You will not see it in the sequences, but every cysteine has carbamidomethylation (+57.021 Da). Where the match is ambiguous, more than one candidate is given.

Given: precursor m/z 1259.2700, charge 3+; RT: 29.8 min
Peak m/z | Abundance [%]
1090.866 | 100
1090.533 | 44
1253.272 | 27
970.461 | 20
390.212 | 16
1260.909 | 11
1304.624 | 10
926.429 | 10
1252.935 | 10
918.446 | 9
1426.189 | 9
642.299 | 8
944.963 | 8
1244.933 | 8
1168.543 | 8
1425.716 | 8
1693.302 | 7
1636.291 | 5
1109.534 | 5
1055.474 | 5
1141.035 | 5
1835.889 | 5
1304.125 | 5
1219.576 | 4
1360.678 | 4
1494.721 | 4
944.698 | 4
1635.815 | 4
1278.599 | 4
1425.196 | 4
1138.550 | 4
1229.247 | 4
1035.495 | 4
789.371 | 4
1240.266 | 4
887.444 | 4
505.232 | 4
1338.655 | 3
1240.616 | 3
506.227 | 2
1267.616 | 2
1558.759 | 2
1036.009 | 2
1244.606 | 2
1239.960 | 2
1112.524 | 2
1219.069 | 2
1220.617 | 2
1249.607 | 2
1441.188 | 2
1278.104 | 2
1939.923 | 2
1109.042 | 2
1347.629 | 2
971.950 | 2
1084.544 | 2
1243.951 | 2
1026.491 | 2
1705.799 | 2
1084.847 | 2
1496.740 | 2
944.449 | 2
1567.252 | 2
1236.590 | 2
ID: YNLDPQRPVHFQGPADSFFGYAVLEHFHDNTR via the M+1 peak
Reliability: 90%
Theoretical neutral mass: 3773.7764 Da | Protein: Integrin alpha-9 (ITGA9, Q13797) | Observed mass: 3774.788 Da (M+1 peak) | Stretches of unproven order: Y1-D4, P5-R7, P8-H10, F11-D16, S17-F18, G20-Y21, N30-R32
Marked peaks: y3 390.21, y4 505.23, y5 642.30, y6 789.37, y7 926.43, y8 1055.47, y9 1168.54, y10 1267.62, y11 1338.66, y13 1558.76, y14 1705.80, y16 1939.92, y16++ 970.46, y22++ 1278.10, b4 506.23, b7 887.44, b10 1220.62, b16 1835.89, b16++ 918.45, b18++ 1035.50, b19++ 1109.04, b21++ 1219.07, b23++ 1304.13, b24++ 1360.68, b25++ 1425.20, b27++ 1567.25, b29++ 1693.30, y10-H2O 1249.61, b18-H2O++ 1026.49, parent-H2O+++ 1252.94, parent-NH3+++ 1253.27, b21++ 13C 1219.58, y22++ 13C 1278.60, b23++ 13C 1304.62

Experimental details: The sample material stems from Homo sapiens. Fragmentation = HCD.